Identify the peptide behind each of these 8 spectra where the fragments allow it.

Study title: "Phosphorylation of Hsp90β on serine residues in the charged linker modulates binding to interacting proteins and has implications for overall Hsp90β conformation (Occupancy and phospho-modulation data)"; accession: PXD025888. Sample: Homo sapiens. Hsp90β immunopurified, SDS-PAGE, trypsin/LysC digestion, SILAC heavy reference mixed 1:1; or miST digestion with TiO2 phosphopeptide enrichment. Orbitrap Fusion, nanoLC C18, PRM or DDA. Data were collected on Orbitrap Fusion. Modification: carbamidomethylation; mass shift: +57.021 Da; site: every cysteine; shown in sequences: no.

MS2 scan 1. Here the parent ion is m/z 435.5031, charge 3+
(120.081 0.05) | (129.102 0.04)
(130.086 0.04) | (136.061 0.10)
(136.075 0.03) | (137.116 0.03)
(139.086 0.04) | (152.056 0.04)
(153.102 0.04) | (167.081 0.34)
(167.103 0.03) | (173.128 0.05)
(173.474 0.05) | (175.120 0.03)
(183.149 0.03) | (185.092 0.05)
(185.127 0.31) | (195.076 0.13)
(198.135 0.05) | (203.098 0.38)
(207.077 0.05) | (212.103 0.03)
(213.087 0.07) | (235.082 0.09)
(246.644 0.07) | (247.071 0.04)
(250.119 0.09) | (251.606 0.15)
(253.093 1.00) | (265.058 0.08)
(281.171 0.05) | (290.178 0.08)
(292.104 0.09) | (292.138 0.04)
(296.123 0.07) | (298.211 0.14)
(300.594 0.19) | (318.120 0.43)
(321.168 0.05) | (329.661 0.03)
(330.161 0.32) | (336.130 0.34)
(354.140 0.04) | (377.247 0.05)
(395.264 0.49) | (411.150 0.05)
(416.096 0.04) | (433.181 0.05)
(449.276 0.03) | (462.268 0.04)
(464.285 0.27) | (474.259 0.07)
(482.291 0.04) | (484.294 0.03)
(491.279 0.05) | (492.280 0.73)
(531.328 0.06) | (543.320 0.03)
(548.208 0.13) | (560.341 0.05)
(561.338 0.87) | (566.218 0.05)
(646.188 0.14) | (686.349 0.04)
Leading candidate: HDT(+79.97)PDPS(+79.97)PLR(+10.01)
Confidence: high
Error: +0.0 ppm; Share of listed intensity explained: 52%; Order not fixed by the main ion series: H1-D2, T3-D5, P6-S7
Labelled peaks:
- b(2)+, 253.093
- y(5)-H3PO4+, 561.338
- y(3)+, 395.264
- b(3)-H3PO4+, 336.130
- y(5)++, 330.161
- y(1)+, 185.127
- y(4)-H3PO4+, 464.285
- b(5)+, 646.188
- y(2)+, 298.211
- b(5)-H3PO4+, 548.208
- b(2)-H2O+, 235.082
- PS(+79.97) internal, 265.058
- PD internal, 213.087
- b(4)-H3PO4+, 433.181
- PD-CO internal, 185.092
- y(3)-H2O+, 377.247
- y(3)++, 198.135
- y(5)-H3PO4++, 281.171
- b(3)-H2O+, 416.096

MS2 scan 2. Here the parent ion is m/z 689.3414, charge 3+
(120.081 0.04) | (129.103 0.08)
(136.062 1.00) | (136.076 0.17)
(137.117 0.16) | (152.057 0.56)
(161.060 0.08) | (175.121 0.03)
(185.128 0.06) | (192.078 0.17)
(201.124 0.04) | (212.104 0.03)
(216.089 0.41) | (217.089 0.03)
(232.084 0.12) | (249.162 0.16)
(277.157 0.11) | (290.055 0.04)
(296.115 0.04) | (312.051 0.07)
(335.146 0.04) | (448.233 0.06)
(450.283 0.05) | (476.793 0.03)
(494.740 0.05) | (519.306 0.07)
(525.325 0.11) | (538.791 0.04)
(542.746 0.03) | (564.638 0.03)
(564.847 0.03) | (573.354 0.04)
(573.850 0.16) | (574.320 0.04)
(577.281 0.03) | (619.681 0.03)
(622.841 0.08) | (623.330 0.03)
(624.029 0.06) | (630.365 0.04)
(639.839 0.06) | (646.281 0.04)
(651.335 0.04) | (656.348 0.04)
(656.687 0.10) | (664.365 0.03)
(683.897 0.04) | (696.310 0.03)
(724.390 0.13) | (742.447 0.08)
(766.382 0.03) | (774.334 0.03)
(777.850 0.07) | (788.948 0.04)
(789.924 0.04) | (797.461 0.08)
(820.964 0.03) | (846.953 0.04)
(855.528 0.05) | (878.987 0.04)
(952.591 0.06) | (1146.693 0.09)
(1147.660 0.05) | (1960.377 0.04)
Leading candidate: LYINHT(+79.97)PPPLSK(+8.01)S(+79.97)K(+8.01)ER(+10.01)
Confidence: fairly high
Competing matches: LYINHT(+79.97)PPPLS(+79.97)K(+8.01)SK(+8.01)ER(+10.01) - very low
The doubt is over which residue is modified.
Error: +0.7 ppm; Share of listed intensity explained: 28%; Order not fixed by the main ion series: L1-Y2, I3-T6, P7-S13, K14-E15
Labelled peaks (best match):
- immonium Y, 136.076
- y(10)-H3PO4++, 573.850
- a(2)+, 249.162
- b(6)-H3PO4+, 724.390
- b(2)+, 277.157
- y(9)-H3PO4++, 525.325
- precursor-H3PO4+++, 656.687
- y(10)-H3PO4+, 1146.693
- y(6)-H3PO4+, 742.447
- y(10)++, 622.841
- y(4)-H3PO4+, 519.306
- y(8)-H3PO4+, 952.591
- y(1)+, 185.128
- y(3)+, 450.283
- y(7)-H3PO4+, 855.528
- y(8)-H3PO4++, 476.793
- b(5)-H2O+, 623.330
- y(11)-H3PO4++, 664.365

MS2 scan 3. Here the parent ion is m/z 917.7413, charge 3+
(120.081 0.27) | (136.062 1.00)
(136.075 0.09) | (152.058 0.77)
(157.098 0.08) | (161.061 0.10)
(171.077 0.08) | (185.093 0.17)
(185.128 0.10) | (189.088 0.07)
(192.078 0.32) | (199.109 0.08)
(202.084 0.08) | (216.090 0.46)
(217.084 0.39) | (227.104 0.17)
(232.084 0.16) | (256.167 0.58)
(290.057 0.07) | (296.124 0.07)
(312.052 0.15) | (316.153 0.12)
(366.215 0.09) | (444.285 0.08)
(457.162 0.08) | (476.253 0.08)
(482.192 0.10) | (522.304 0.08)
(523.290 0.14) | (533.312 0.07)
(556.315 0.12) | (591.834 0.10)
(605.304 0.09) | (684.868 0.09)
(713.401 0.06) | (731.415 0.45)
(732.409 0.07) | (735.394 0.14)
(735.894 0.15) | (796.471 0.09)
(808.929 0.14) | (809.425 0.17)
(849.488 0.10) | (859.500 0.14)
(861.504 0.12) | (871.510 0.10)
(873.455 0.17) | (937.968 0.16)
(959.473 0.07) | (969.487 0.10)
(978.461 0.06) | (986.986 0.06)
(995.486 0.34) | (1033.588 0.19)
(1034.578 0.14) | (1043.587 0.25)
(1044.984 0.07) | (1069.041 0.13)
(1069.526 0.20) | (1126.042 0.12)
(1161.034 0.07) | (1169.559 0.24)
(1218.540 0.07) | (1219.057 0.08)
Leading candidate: TDVSNFDEEFTGEAPTLS(+79.97)PPR(+10.01)DAR(+10.01)
Confidence: fairly high
Competing matches: TDVSNFDEEFTGEAPT(+79.97)LSPPR(+10.01)DAR(+10.01) - very low
The doubt is over which residue is modified.
Error: +1.6 ppm; Share of listed intensity explained: 42%; Order not fixed by the main ion series: T1-D2, S4-A14, P15-S18, P19-D22
Labelled peaks (best match):
- y(2)+, 256.167
- y(6)+, 731.415
- b(2)+, 217.084
- y(18)-H3PO4++, 995.486
- immonium F, 120.081
- y(21)-H3PO4++, 1169.559
- y(16)-H3PO4++, 873.455
- y(15)-H3PO4++ isotope, 809.425
- y(17)-H3PO4++, 937.968
- y(14)-H3PO4++ isotope, 735.894
- y(14)-H3PO4++, 735.394
- y(15)-H3PO4++, 808.929
- y(20)-H3PO4++, 1126.042
- b(3)+, 316.153
- y(10)-H3PO4++, 556.315
- y(11)-H3PO4++, 591.834
- y(1)+, 185.128
- y(13)-H3PO4++, 684.868
- y(6)++, 366.215
- y(10)++, 605.304
- y(21)++ isotope, 1219.057
- PPR(+10.01)D internal, 476.253
- a(2)+, 189.088
- y(21)++, 1218.540
- y(6)+ isotope, 732.409
- y(6)-H2O+, 713.401
- y(17)-NH3++, 978.461

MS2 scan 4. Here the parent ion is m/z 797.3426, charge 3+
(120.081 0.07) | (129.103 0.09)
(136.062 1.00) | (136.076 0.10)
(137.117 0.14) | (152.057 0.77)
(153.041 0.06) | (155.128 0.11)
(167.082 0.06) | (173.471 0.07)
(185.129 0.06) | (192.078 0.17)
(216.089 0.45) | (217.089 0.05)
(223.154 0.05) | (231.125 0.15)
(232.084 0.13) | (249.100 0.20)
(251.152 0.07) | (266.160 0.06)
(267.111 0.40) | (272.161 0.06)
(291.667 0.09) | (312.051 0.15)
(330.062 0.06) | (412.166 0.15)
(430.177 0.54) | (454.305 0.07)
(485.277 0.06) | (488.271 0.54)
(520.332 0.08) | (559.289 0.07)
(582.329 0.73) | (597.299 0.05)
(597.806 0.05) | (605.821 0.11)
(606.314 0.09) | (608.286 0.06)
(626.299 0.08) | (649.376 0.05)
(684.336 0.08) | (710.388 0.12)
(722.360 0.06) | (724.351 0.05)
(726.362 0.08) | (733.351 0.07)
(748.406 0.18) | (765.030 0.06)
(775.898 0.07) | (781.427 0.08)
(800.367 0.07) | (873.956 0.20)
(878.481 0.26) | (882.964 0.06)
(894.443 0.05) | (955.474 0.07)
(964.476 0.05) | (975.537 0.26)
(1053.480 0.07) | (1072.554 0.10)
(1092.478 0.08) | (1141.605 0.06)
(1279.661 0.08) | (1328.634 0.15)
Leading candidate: EHYPVSSPSS(+79.97)PS(+79.97)PPAQPGGVSR(+10.01)
Confidence: low
Competing matches: EHYPVSSPS(+79.97)SPS(+79.97)PPAQPGGVSR(+10.01) - very low; EHYPVSSPS(+79.97)S(+79.97)PSPPAQPGGVSR(+10.01) - very low; EHYPVSS(+79.97)PSSPS(+79.97)PPAQPGGVSR(+10.01) - very low
The doubt is over which residue is modified.
Labelled peaks (best match):
- y(6)+, 582.329
- b(3)+, 430.177
- y(10)++, 488.271
- b(2)+, 267.111
- y(10)+, 975.537
- y(9)+, 878.481
- b(2)-H2O+, 249.100
- b(3)-H2O+, 412.166
- y(7)+, 710.388
- immonium Y, 136.076
- y(6)++, 291.667
- b(5)+, 626.299
- y(8)+, 781.427
- b(7)+, 800.367
- b(10)-H3PO4+, 1053.480
- y(1)+, 185.129
- y(2)+, 272.161
- y(12)-H3PO4+, 1141.605
- b(5)-H2O+, 608.286
- y(5)+, 485.277

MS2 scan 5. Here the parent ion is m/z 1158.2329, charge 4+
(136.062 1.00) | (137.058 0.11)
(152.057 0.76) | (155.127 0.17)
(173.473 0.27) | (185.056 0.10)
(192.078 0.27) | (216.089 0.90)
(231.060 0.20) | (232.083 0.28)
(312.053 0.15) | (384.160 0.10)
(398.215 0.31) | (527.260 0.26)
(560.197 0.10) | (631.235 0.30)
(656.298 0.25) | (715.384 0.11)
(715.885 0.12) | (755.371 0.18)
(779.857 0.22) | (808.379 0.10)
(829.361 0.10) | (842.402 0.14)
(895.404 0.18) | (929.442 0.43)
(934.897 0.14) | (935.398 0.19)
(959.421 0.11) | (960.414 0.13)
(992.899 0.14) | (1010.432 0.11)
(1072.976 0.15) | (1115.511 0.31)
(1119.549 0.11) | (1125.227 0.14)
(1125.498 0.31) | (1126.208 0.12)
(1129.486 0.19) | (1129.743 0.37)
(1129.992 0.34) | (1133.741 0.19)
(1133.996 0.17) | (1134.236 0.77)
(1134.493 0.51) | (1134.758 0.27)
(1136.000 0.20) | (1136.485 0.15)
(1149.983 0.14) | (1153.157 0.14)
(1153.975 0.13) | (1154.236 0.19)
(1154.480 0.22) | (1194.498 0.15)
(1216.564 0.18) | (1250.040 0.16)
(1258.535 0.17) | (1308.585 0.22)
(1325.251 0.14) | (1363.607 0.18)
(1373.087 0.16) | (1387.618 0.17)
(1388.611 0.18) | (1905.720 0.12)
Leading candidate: no peptide assigned

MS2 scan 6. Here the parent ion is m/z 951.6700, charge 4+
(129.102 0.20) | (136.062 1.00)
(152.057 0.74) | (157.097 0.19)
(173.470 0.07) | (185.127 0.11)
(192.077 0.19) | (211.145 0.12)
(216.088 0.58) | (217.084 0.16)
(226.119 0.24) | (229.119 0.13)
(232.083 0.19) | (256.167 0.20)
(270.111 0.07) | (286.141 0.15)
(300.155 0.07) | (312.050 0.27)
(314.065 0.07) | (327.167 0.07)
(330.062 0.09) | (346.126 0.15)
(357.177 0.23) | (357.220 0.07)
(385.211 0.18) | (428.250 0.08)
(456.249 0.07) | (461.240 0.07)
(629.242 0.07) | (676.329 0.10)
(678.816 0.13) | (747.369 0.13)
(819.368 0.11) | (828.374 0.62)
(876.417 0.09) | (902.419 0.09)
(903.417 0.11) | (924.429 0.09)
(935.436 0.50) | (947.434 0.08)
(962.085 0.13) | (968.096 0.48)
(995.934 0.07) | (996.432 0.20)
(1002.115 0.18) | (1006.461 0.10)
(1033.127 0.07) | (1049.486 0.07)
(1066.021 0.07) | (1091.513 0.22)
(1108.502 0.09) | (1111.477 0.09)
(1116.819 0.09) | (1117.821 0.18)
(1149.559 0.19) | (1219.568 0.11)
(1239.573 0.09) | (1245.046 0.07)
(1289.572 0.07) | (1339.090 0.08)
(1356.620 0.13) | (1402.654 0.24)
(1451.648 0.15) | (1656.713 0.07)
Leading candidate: VGVEASEETPQTSS(+79.97)SSAR(+10.01)PGTPSDHQSQEASQFER(+10.01)
Confidence: low
Competing matches: VGVEASEETPQTSSSSAR(+10.01)PGT(+79.97)PSDHQSQEASQFER(+10.01) - very low; VGVEASEETPQTS(+79.97)SSSAR(+10.01)PGTPSDHQSQEASQFER(+10.01) - very low; VGVEASEETPQTSSSS(+79.97)AR(+10.01)PGTPSDHQSQEASQFER(+10.01) - very low
The doubt is over which residue is modified.
Labelled peaks (best match):
- y(14)++, 828.374
- y(26)+++, 968.096
- y(26)-H3PO4++, 1402.654
- GVEA internal, 357.177
- y(9)+, 1091.513
- b(3)+, 256.167
- a(2)+, 129.102
- b(2)+, 157.097
- b(4)+, 385.211
- y(26)++, 1451.648
- GVE internal, 286.141
- SEE internal, 346.126
- y(11)+, 1356.620
- y(11)++, 678.816
- y(6)+, 747.369
- y(1)+, 185.127
- y(14)-H2O++, 819.368
- y(10)+, 1219.568
- y(5)+, 676.329
- y(23)-H3PO4++, 1239.573
- b(9)+, 902.419
- y(7)+, 876.417
- y(30)+++, 1116.819
- a(5)+, 428.250
- b(18)++, 947.434
- y(24)++, 1339.090
- a(4)+, 357.220
- y(22)++, 1245.046
- b(5)+, 456.249
- b(19)++, 995.934
- VEA internal, 300.155
- TPQ internal, 327.167
- y(3)+, 461.240

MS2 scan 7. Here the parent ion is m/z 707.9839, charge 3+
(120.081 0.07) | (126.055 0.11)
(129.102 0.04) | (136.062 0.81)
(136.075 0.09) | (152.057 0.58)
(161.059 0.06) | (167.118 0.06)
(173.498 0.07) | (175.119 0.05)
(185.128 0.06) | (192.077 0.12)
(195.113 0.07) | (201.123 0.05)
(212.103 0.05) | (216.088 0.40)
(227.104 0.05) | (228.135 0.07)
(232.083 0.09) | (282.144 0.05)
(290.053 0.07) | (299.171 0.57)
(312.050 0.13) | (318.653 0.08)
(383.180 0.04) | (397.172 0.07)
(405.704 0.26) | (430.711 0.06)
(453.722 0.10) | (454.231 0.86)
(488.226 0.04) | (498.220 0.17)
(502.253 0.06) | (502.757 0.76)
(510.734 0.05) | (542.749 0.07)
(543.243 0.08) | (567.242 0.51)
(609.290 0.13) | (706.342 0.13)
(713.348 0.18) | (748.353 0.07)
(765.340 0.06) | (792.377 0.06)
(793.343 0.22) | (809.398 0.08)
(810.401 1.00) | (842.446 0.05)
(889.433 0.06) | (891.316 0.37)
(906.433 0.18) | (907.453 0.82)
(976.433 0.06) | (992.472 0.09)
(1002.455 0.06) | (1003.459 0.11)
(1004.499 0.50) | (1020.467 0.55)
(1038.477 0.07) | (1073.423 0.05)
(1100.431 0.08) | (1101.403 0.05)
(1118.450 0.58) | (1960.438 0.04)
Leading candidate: SR(+10.01)EDS(+79.97)PELNPPPGIEDNR(+10.01)
Confidence: high
Error: +0.9 ppm; Share of listed intensity explained: 65%; Order not fixed by the main ion series: S1-D4, S5-E7, L8-N9, G13-I14, E15-D16
Labelled peaks:
- y(7)+, 810.401
- y(8)++, 454.231
- y(8)+, 907.453
- y(9)++, 502.757
- b(9)+, 1118.450
- y(2)+, 299.171
- b(9)-H3PO4+, 1020.467
- b(5)-H3PO4+, 567.242
- y(9)+, 1004.499
- b(7)+, 891.316
- y(7)++, 405.704
- b(7)-H3PO4+, 793.343
- y(6)+, 713.348
- b(4)+, 498.220
- PPGIED internal, 609.290
- y(4)+, 543.243
- b(9)-H2O+, 1100.431
- y(3)-NH3+, 397.172
- LN internal, 228.135
- PP internal, 195.113
- y(1)+, 185.128
- y(1)-H2O+, 167.118
- y(2)-NH3+, 282.144
- NP internal, 212.103
- PE internal, 227.104
- b(9)-H3PO4++, 510.734

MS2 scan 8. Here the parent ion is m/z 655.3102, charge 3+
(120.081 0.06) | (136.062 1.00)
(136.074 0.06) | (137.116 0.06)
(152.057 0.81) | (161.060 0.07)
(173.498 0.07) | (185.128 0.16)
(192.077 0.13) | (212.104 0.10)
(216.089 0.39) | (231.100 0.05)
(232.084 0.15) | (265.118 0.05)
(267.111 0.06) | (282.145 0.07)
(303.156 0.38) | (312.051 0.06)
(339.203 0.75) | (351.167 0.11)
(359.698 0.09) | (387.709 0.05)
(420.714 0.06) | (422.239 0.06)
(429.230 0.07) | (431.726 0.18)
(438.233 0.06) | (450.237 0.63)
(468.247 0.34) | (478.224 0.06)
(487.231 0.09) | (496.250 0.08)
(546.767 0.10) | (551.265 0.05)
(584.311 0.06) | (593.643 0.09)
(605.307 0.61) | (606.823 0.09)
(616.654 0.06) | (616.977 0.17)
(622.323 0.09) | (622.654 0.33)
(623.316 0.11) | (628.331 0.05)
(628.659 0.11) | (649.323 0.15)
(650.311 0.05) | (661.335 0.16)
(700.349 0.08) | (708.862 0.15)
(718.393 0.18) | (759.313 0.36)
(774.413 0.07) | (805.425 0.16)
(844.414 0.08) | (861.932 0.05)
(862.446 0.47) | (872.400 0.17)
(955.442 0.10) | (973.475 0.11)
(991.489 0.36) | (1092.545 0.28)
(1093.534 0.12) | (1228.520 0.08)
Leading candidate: DR(+10.01)S(+79.97)VPNLTEGSLHEPGR(+10.01)
Confidence: high
Error: +1.2 ppm; Share of listed intensity explained: 64%; Order not fixed by the main ion series: S3-V4, P5-N6, P15-G16
Labelled peaks:
- y(3)+, 339.203
- b(4)-H3PO4+, 450.237
- y(5)+, 605.307
- y(8)+, 862.446
- y(5)++, 303.156
- b(6)+, 759.313
- y(9)+, 991.489
- y(4)+, 468.247
- precursor-H3PO4+++, 622.654
- y(10)+, 1092.545
- y(6)+, 718.393
- y(8)++, 431.726
- y(16)+++, 616.977
- b(7)+, 872.400
- b(6)-H3PO4+, 661.335
- y(7)+, 805.425
- y(1)+, 185.128
- y(13)++, 708.862
- y(10)+ isotope, 1093.534
- b(3)-H3PO4+, 351.167
- PN internal, 212.104
- y(10)++, 546.767
- b(8)-H2O+, 955.442
- b(8)++, 487.231
- y(6)++, 359.698
- y(13)-NH3++, 700.349
- y(9)++, 496.250
- b(11)-H2O+, 1228.520
- b(7)-H3PO4+, 774.413
- b(2)+, 282.145
- b(8)-H2O++, 478.224
- b(8)-H3PO4++, 438.233
- HE internal, 267.111
- b(7)-H3PO4++, 387.709
- b(2)-NH3+, 265.118
- TE internal, 231.100